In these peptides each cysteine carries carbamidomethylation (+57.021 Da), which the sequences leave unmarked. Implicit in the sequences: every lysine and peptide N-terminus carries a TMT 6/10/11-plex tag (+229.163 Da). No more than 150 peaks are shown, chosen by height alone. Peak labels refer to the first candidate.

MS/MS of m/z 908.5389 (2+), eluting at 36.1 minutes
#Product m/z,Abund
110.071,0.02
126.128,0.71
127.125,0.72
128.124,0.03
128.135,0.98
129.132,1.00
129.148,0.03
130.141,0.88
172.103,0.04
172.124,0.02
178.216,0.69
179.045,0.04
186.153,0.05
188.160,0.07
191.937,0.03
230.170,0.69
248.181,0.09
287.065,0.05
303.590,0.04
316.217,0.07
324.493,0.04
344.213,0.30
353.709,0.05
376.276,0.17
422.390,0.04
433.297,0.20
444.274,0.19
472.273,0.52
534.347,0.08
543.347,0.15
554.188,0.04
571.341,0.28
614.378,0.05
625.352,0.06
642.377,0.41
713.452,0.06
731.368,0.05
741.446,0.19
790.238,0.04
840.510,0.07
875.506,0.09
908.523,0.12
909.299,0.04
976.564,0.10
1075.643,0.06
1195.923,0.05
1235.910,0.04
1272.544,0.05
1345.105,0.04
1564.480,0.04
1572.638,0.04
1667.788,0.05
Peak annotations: [(376.28, "y1 +K"), (433.30, "y2 +G"), (976.56, "y9"), (344.21, "b1 +N"), (472.27, "b2 +Q"), (571.34, "b3 +V"), (642.38, "b4 +A"), (741.45, "b5 +V"), (840.51, "b6 +V"), (625.35, "b4-NH3"), (316.22, "a1"), (444.27, "a2"), (543.35, "a3"), (713.45, "a5"), (230.17, "whole tag"), (126.13, "tag reporter"), (127.13, "tag reporter"), (128.12, "tag reporter"), (128.14, "tag reporter"), (129.13, "tag reporter"), (130.14, "tag reporter")]
Proposed peptide: NQVAVVTGGGTGIGK
Probability correct: 99%
Molecular formula: C73[13C]8H140N20[15N]2O24 | Calculated mass: 1815.0620 Da | Matched intensity: 78% | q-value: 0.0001 | From protein: Peroxisomal trans-2-enoyl-CoA reductase (Pecr, Q99MZ7) | Taxon: Mus musculus | Order taken from the database: T7-I13

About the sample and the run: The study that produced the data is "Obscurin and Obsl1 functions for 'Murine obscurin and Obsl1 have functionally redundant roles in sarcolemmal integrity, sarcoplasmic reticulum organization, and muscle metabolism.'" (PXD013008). The sample material stems from Mus musculus. Conditions of this sample: run type: fraction series; material: soleus muscle. The protein sample was treated with trypsin for digestion. MS instrument: LTQ Orbitrap Elite | fragmentation: HCD.